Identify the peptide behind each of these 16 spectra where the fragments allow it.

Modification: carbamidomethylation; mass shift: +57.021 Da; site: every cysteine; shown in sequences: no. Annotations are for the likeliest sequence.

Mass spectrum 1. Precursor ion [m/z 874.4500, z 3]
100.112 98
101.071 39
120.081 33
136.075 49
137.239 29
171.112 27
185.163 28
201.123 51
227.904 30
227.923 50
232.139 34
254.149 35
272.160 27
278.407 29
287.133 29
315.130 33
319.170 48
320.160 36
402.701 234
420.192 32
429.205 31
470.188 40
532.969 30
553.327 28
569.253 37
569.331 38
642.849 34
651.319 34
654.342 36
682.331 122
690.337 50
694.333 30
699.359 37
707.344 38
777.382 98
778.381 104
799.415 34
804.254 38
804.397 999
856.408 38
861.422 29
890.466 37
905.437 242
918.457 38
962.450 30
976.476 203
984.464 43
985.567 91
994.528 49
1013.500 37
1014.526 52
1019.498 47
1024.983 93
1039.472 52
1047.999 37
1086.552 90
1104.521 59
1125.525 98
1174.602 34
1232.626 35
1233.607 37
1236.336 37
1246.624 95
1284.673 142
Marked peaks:
101.071: imm. Q
136.075: imm. Y
171.112: int. IG
201.123: int. SL
232.139: y(2)+
254.149: int. IGT-H2O
272.160: int. IGT
287.133: int. GTQ
319.170: y(3)+
320.160: int. VGY
402.701: y(8)++
429.205: int. TQQA
569.253: b(6)-H2O+
682.331: b(7)-H2O+
707.344: y(7)+
799.415: b(8)+
804.397: y(8)+
905.437: y(9)+
976.476: y(10)+
1019.498: b(10)+
Leading candidate: VDGN[+0.9840]SLIVGYVIGTQQATPGPAYSGR
Confidence in the match: 70%
Alternative assignments: VDGNSLIVGYVIGTQQATPGPAYSGR selected as M+1 (prob. 20%)
Deamidation and a 13C precursor both add about 1 Da.

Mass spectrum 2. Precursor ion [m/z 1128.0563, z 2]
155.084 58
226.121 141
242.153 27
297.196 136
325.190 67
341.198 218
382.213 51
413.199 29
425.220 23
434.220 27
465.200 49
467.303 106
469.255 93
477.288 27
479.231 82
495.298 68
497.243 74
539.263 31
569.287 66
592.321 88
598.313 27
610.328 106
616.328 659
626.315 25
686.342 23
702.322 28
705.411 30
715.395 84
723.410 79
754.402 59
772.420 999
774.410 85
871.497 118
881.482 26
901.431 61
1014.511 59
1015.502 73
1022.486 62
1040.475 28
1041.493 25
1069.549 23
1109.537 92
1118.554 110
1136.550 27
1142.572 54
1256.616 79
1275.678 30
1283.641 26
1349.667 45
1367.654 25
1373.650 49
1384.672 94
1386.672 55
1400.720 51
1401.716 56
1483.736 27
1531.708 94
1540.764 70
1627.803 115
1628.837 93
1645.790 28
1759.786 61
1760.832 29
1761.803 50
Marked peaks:
242.153: b(2)+
425.220: y(3)+
497.243: b(5)-H2O+
539.263: y(4)+
610.328: b(6)-H2O+
686.342: y(5)+
901.431: y(7)+
1014.511: y(8)+
1142.572: y(9)+
1256.616: y(10)+
1367.654: y(11)-NH3+
1384.672: y(11)+
1483.736: y(12)+
1540.764: y(13)+
1627.803: y(14)+
Leading candidate: QLAN[+0.9840]SLSGVQNQLQSFNSYR
Confidence in the match: 60%
Alternative assignments: Q[+0.9840]LANSLSGVQNQLQSFNSYR (prob. 15%); QLANSLSGVQNQLQSFNSYR selected as M+1 (prob. 10%)

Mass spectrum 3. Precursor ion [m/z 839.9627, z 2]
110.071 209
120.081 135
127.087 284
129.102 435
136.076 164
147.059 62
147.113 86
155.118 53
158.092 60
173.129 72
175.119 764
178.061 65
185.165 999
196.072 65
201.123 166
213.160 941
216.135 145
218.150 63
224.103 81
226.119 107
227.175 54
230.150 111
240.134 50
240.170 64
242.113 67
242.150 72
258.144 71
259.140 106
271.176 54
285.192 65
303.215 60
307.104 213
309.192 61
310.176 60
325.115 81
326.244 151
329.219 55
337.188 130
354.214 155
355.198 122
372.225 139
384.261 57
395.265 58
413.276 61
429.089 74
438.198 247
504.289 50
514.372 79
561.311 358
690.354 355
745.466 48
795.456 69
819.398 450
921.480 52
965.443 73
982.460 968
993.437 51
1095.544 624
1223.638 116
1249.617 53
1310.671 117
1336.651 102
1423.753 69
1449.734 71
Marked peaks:
136.076: imm. Y
158.092: y(1)-NH3+
173.129: int. LS-CO
175.119: y(1)+
185.165: a(2)+
201.123: int. LS
213.160: b(2)+
259.140: int. SK[+43.0058]
285.192: int. K[+43.0058]L
303.215: y(2)+
326.244: b(3)+
354.214: int. LSK[+43.0058]-H2O
372.225: int. LSK[+43.0058]
395.265: b(4)-H2O+
413.276: b(4)+
504.289: y(4)+
561.311: y(5)+
690.354: y(6)+
819.398: y(7)+
982.460: y(8)+
1095.544: y(9)+
1249.617: y(10)-NH3+
1336.651: y(11)-NH3+
1449.734: y(12)-NH3+
Leading candidate: LVLSK[+43.0058]LYEEGSNKR
Confidence in the match: 90%
Alternative assignments: [+43.0058]-LVLSKLYEEGSNKR (prob. 10%)
The peaks do not settle the modification site.

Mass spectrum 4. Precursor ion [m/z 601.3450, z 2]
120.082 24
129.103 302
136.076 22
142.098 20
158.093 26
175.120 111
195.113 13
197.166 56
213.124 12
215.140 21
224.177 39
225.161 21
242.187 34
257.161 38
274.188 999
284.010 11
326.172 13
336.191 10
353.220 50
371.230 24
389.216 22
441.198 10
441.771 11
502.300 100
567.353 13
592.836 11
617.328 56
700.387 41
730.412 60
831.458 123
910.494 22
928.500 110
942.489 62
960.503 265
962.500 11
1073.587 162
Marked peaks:
158.093: y(1)-NH3+
175.120: y(1)+
215.140: int. TL
224.177: b(2)-H2O+
225.161: b(2)-NH3+
242.187: b(2)+
257.161: y(2)-NH3+
274.188: y(2)+
353.220: b(3)-H2O+
371.230: b(3)+
389.216: y(3)+
502.300: y(4)+
567.353: b(5)-H2O+
592.836: precursor-NH3++
617.328: y(5)+
700.387: b(6)+
730.412: y(6)+
831.458: y(7)+
910.494: b(8)-H2O+
928.500: b(8)+
942.489: y(8)-H2O+
960.503: y(8)+
1073.587: y(9)+
Leading candidate: KLETLDLDVR
Confidence in the match: 99%
Alternative assignments: -

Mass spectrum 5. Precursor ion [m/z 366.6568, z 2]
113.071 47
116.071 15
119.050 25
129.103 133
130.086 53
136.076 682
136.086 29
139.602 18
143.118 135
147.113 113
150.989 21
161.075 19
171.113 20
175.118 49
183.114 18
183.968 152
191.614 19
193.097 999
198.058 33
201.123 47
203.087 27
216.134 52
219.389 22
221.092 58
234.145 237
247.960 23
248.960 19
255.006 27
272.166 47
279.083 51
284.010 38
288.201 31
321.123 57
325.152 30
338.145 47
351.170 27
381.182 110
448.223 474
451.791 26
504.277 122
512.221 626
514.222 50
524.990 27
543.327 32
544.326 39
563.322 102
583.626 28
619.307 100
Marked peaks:
129.103: y(1)-H2O+
130.086: y(1)-NH3+
136.076: imm. Y
147.113: y(1)+
193.097: a(2)+
216.134: y(2)-H2O+
221.092: b(2)+
234.145: y(2)+
279.083: int. MM[+15.9949]
338.145: y(5)++
381.182: y(3)+
448.223: y(4)-CH4SO+
512.221: y(4)+
Leading candidate: GYMM[+15.9949]SK
Confidence in the match: 85%
Alternative assignments: -

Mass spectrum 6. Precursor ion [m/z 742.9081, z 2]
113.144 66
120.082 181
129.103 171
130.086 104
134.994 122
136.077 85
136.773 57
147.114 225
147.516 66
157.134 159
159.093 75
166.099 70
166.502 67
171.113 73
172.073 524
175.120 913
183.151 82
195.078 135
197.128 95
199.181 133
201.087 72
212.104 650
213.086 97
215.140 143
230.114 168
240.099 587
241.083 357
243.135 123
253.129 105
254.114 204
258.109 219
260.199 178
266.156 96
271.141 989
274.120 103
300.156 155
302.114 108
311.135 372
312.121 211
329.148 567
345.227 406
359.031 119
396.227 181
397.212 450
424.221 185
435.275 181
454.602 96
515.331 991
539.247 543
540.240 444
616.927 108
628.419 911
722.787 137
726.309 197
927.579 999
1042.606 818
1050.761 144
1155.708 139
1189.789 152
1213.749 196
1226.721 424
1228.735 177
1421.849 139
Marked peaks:
159.093: imm. W
171.113: int. LG
175.120: y(1)+
201.087: int. EA
230.114: a(2)+
240.099: b(2)-H2O+
241.083: b(2)-NH3+
258.109: b(2)+
274.120: int. DW-CO
300.156: int. AID
302.114: int. DW
311.135: b(3)-H2O+
312.121: b(3)-NH3+
329.148: b(3)+
345.227: y(3)+
424.221: b(4)-H2O+
515.331: y(5)+
539.247: b(5)-H2O+
540.240: b(5)-NH3+
628.419: y(6)+
726.309: b(6)-NH3+
927.579: y(8)+
1042.606: y(9)+
1155.708: y(10)+
1226.721: y(11)+
Leading candidate: QEAIDWLLGLAVR selected as M+1
Confidence in the match: 90%
Alternative assignments: -

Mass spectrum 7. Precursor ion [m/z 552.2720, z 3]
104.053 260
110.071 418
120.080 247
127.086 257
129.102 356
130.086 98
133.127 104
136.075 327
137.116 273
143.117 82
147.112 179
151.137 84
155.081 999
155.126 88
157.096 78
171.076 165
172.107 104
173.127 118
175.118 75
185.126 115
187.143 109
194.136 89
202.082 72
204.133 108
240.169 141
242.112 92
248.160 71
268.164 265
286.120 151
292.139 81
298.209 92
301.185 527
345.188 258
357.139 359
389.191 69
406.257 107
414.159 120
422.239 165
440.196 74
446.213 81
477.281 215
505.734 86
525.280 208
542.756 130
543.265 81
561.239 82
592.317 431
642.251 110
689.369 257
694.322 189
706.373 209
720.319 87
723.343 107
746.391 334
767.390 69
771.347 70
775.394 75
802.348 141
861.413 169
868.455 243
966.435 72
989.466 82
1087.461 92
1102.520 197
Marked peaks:
104.053: imm. M
110.071: imm. H
127.086: a(2)+
129.102: y(1)-H2O+
130.086: y(1)-NH3+
147.112: y(1)+
155.081: b(2)+
204.133: y(2)+
240.169: a(3)+
242.112: int. PGS
268.164: b(3)+
286.120: int. PGM
292.139: int. PGH
301.185: y(3)+
345.188: y(7)++
357.139: int. PGSD
389.191: int. PPGH
414.159: int. PGSDG
422.239: b(5)+
440.196: int. PGMPG
446.213: int. PGHPG
542.756: y(12)-H2O++
543.265: int. PPGHPG
592.317: y(6)+
689.369: y(7)+
694.322: y(15)++
746.391: y(8)+
861.413: y(9)+
966.435: b(11)+
1102.520: y(12)+
Leading candidate: PGLPGMPGSDGPPGHPGK
Confidence in the match: 75%
Alternative assignments: PGLPGM[+15.9949]PGADGPPGHPGK (prob. 15%)
More than one sequence is compatible with the scan.

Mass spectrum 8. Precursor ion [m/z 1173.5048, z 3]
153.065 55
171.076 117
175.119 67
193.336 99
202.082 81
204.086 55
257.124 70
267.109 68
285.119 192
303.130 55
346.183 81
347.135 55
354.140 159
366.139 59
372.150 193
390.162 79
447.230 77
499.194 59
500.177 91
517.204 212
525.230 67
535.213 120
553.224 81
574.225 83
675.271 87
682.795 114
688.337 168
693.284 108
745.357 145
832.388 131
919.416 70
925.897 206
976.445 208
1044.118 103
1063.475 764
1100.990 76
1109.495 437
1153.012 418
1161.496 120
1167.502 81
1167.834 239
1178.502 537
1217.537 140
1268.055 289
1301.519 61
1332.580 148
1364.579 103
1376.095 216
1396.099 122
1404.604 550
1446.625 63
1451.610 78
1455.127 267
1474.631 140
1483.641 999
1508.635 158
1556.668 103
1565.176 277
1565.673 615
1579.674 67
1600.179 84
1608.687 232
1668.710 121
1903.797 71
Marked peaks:
175.119: y(1)+
202.082: b(3)+
285.119: b(4)-H2O+
303.130: b(4)+
346.183: y(3)+
372.150: b(5)-H2O+
390.162: b(5)+
447.230: y(4)+
525.230: a(6)+
535.213: b(6)-H2O+
553.224: b(6)+
682.795: y(14)++
688.337: y(7)+
693.284: b(8)-H2O+
745.357: y(8)+
832.388: y(9)+
919.416: y(10)+
925.897: y(20)++
976.445: y(11)+
1063.475: y(12)+
1100.990: y(23)-NH3++
1109.495: y(23)++
1153.012: y(24)++
1167.502: precursor-H2O+++
1167.834: precursor-NH3+++
1178.502: y(13)+
1217.537: y(25)++
1268.055: y(26)++
1301.519: b(14)+
1332.580: y(27)++
1364.579: y(14)+
1376.095: y(28)++
1396.099: y(29)-NH3++
1404.604: y(29)++
1446.625: y(30)-NH3++
1451.610: y(15)+
1455.127: y(30)++
1474.631: y(31)-H2O++
1483.641: y(31)++
1508.635: y(16)+
1556.668: y(32)-NH3++
1565.176: y(32)++
1565.673: y(32)++ isotope
1579.674: y(17)+
1600.179: y(33)-NH3++
1608.687: y(33)++
1668.710: b(17)+
Leading candidate: GGSTSYGTGSETESPRNPSSAGSWN[+0.9840]SGSSGPGSTGNR
Confidence in the match: 99%
Alternative assignments: -

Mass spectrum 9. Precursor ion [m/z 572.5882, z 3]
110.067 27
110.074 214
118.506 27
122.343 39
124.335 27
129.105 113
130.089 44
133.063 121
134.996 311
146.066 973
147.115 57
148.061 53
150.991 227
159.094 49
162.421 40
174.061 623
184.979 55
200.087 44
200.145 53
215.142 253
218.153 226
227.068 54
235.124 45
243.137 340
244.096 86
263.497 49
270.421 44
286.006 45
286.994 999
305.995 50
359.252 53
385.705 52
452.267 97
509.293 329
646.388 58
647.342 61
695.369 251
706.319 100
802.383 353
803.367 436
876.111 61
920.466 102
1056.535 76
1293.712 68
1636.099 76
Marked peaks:
110.074: imm. H
129.105: y(1)-H2O+
130.089: y(1)-NH3+
146.066: a(1)+
147.115: y(1)+
159.094: imm. W
174.061: b(1)+
218.153: y(2)+
452.267: y(4)+
509.293: y(5)+
695.369: y(6)+
1056.535: y(9)+
Leading candidate: [+42.0106]-MDQNEHSHWGPHAK
Confidence in the match: 90%
Alternative assignments: -

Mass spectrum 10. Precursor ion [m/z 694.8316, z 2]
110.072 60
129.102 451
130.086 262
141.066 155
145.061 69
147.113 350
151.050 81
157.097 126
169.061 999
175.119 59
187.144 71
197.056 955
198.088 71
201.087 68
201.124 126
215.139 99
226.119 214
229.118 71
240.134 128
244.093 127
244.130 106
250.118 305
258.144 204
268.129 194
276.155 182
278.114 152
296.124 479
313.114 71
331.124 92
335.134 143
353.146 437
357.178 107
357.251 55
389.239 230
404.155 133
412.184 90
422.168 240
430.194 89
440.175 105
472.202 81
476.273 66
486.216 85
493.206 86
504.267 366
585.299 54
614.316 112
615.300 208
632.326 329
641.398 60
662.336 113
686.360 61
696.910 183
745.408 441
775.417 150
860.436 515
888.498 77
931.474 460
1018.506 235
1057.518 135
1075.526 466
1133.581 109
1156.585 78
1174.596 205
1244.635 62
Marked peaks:
129.102: y(1)-H2O+
130.086: y(1)-NH3+
145.061: int. GS
147.113: y(1)+
157.097: int. VG
197.056: b(2)-H2O+
201.124: int. DI-CO
226.119: int. VGS-H2O
229.118: int. DI
244.093: int. QD
244.130: int. VGS
258.144: y(2)-H2O+
276.155: y(2)+
296.124: b(3)-H2O+
331.124: int. GSAD
353.146: b(4)-H2O+
357.178: int. DIQ
389.239: y(3)+
440.175: b(5)-H2O+
472.202: int. DIQD
504.267: y(4)+
614.316: y(5)-H2O+
615.300: y(5)-NH3+
632.326: y(5)+
745.408: y(6)+
860.436: y(7)+
931.474: y(8)+
1018.506: y(9)+
1057.518: y(10)-H2O+
1075.526: y(10)+
1156.585: y(11)-H2O+
1174.596: y(11)+
Leading candidate: [+42.0106]-GDVGSADIQDLEK
Confidence in the match: 99%
Alternative assignments: -

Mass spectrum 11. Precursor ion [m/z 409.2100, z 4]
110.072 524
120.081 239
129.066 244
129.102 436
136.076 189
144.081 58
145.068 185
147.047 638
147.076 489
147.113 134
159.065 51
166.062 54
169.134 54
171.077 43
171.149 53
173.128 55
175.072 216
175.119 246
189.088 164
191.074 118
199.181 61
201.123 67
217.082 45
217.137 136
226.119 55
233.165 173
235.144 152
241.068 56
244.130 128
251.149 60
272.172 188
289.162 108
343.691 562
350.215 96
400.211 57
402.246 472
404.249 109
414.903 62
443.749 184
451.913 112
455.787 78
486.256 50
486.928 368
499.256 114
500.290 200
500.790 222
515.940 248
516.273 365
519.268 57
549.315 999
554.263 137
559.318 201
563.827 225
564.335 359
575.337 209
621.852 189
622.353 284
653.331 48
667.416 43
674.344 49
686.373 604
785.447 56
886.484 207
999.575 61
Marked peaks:
110.072: imm. H
120.081: imm. F
147.076: a(2)+
173.128: int. TV-CO
175.072: b(2)+
175.119: y(1)+
189.088: int. SE-CO
201.123: int. TV
217.082: int. SE
244.130: int. DK
289.162: y(2)+
343.691: y(5)++
402.246: y(3)+
414.903: y(10)+++
443.749: y(7)++
486.256: int. EDKI
486.928: y(12)+++
500.290: y(8)++
500.790: y(8)++ isotope
515.940: y(13)+++
516.273: y(13)+++ isotope
549.315: y(4)+
564.335: y(9)++
621.852: y(10)++
622.353: y(10)++ isotope
686.373: y(5)+
785.447: y(6)+
886.484: y(7)+
999.575: y(8)+
Leading candidate: SSSEDKITVHFINR selected as M+1
Confidence in the match: 90%
Alternative assignments: -

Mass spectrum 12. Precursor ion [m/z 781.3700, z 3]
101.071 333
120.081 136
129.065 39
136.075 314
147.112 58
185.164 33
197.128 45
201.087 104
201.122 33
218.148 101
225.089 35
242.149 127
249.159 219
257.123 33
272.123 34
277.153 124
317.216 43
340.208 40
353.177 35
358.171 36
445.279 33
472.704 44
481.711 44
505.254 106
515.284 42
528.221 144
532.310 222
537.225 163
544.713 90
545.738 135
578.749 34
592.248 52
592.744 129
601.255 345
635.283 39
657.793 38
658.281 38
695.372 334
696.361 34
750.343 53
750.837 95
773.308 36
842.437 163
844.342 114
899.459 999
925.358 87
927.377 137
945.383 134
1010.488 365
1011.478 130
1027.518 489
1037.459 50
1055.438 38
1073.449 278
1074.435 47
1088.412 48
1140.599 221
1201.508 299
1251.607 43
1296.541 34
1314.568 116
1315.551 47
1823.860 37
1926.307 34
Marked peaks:
101.071: imm. Q
120.081: imm. F
136.075: imm. Y
147.112: y(1)+
201.122: y(2)-NH3+
218.148: y(2)+
242.149: int. QL
249.159: a(2)+
257.123: int. QQ
277.153: b(2)+
317.216: y(3)+
358.171: int. TQQ
445.279: y(4)+
505.254: y(9)-H2O++
515.284: y(5)-NH3+
528.221: b(9)-H2O++
532.310: y(5)+
537.225: b(9)++
592.248: b(10)-H2O++
592.744: b(10)-NH3++
601.255: b(10)++
657.793: b(11)++
658.281: b(5)+
695.372: y(6)+
750.343: b(13)++
773.308: b(6)+
842.437: y(7)+
844.342: b(7)+
899.459: y(8)+
927.377: b(8)-H2O+
945.383: b(8)+
1010.488: y(9)-NH3+
1027.518: y(9)+
1055.438: b(9)-H2O+
1073.449: b(9)+
1140.599: y(10)+
1201.508: b(10)+
Leading candidate: IYEDHDATQQLQGFYSQVAK selected as M+1
Confidence in the match: 90%
Alternative assignments: -

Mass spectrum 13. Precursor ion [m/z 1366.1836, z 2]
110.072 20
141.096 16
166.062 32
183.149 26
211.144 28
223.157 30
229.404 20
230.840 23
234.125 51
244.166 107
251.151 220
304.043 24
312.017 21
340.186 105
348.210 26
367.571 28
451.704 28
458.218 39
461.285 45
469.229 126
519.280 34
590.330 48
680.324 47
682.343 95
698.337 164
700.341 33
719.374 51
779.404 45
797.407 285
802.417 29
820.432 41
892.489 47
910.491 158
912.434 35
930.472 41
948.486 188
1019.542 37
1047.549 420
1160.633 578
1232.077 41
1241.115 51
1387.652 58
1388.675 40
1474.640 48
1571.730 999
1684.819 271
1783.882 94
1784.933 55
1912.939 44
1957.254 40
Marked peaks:
110.072: imm. H
183.149: int. PI-CO
211.144: int. PI
223.157: a(2)+
244.166: y(2)+
251.151: b(2)+
340.186: int. PIE
348.210: b(3)+
461.285: b(4)+
469.229: int. PIEE
519.280: y(5)+
590.330: b(5)+
682.343: y(6)+
698.337: int. PIEETQ
719.374: b(6)+
802.417: b(7)-H2O+
820.432: b(7)+
912.434: y(8)+
930.472: b(8)-H2O+
948.486: b(8)+
1047.549: b(9)+
1160.633: b(10)+
1241.115: y(22)++
1387.652: y(12)+
1571.730: y(14)+
1684.819: y(15)+
1783.882: y(16)+
Leading candidate: LHPIEETQVIPSPYSQETYSSTPK
Confidence in the match: 99%
Alternative assignments: -

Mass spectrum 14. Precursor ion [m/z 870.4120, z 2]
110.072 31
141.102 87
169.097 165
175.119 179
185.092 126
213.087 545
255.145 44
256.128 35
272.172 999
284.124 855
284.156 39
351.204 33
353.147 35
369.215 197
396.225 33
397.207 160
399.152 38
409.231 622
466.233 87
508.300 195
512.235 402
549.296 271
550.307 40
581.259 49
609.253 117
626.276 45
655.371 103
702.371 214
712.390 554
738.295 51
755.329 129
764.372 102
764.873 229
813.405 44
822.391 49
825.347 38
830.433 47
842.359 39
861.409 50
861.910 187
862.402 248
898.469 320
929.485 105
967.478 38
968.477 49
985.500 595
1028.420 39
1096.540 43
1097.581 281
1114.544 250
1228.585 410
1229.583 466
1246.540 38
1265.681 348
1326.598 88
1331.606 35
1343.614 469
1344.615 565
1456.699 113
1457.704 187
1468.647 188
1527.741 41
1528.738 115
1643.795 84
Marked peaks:
110.072: imm. H
175.119: y(1)+
185.092: a(2)+
213.087: b(2)+
255.145: y(2)-NH3+
256.128: a(3)+
272.172: y(2)+
284.124: b(3)+
369.215: a(4)+
397.207: b(4)+
409.231: y(3)+
508.300: y(4)+
512.235: b(5)+
609.253: b(6)-NH3+
626.276: b(6)+
655.371: y(5)+
712.390: y(6)+
738.295: b(7)-NH3+
764.372: y(13)++
842.359: b(8)+
861.409: precursor-H2O++
898.469: y(7)+
968.477: y(8)-NH3+
985.500: y(8)+
1096.540: y(9)-H2O+
1114.544: y(9)+
1228.585: y(10)+
1229.583: y(10)+ isotope
1326.598: y(11)-NH3+
1343.614: y(11)+
1344.615: y(11)+ isotope
1456.699: y(12)+
1457.704: y(12)+ isotope
1468.647: b(13)+
1527.741: y(13)+
Leading candidate: PDALDNESWGFVHPR
Confidence in the match: 99%
Alternative assignments: -

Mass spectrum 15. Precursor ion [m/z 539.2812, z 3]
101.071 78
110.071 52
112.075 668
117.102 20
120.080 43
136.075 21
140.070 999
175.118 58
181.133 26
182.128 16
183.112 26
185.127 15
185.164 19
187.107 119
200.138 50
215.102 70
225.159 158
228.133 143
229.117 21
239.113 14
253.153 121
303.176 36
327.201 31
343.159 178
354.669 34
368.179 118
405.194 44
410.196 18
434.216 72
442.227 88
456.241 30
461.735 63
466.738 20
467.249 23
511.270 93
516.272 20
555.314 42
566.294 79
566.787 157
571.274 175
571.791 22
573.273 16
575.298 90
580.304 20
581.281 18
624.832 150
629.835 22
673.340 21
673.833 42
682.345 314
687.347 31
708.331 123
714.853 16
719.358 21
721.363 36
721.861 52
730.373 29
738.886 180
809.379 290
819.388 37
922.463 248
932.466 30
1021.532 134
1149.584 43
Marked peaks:
101.071: imm. Q
110.071: imm. H
112.075: a(1)+
140.070: b(1)+
175.118: y(1)+
187.107: int. DV-CO
200.138: int. VQ-CO
215.102: int. DV
225.159: a(2)+
228.133: int. VQ
229.117: int. ID
239.113: int. TH
253.153: b(2)+
303.176: y(2)+
327.201: int. VQV
343.159: int. DVQ
354.669: y(5)++
368.179: b(3)+
405.194: y(6)++
434.216: y(3)+
442.227: int. DVQV
456.241: int. IDVQ
461.735: y(7)++
467.249: b(4)+
511.270: y(8)++
566.294: y(9)-H2O++
566.787: y(9)-NH3++
571.274: y(4)+
575.298: y(9)++
624.832: y(10)++
673.340: y(11)-H2O++
673.833: y(11)-NH3++
682.345: y(11)++
708.331: y(5)+
721.363: b(12)++
721.861: b(12)++ isotope
730.373: y(12)-NH3++
738.886: y(12)++
809.379: y(6)+
922.463: y(7)+
1021.532: y(8)+
1149.584: y(9)+
Leading candidate: [+42.0106]-PIDVQVITHHMQR
Confidence in the match: 99%
Alternative assignments: -

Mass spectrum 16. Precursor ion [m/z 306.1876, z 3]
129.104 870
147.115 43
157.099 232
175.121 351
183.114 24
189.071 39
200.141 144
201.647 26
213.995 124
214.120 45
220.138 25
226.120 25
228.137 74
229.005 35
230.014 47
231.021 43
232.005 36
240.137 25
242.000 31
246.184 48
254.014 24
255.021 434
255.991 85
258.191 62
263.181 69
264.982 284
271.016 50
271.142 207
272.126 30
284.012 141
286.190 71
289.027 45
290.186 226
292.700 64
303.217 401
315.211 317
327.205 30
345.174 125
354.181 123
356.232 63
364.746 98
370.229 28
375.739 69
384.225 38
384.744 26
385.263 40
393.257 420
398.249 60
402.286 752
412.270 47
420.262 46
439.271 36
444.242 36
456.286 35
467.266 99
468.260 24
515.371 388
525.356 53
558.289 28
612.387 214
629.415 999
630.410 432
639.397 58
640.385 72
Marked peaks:
129.104: int. GV-CO
157.099: int. GV
175.121: y(1)+
189.071: b(2)+
200.141: int. NI-CO
201.647: y(3)++
214.120: int. VN
228.137: int. NI
258.191: y(4)++
271.142: int. GVN
286.190: y(2)-NH3+
303.217: y(2)+
315.211: y(5)++
327.205: int. VNI
356.232: y(6)-NH3++
364.746: y(6)++
384.225: int. GVNI
384.744: y(7)-NH3++
385.263: y(3)-NH3+
393.257: y(7)++
402.286: y(3)+
515.371: y(4)+
612.387: y(5)-NH3+
629.415: y(5)+
Leading candidate: MGVNIVKR
Confidence in the match: 99%
Alternative assignments: -

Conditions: The sample was obtained from Homo sapiens. Digestion protease: trypsin. Precursors were fragmented using HCD.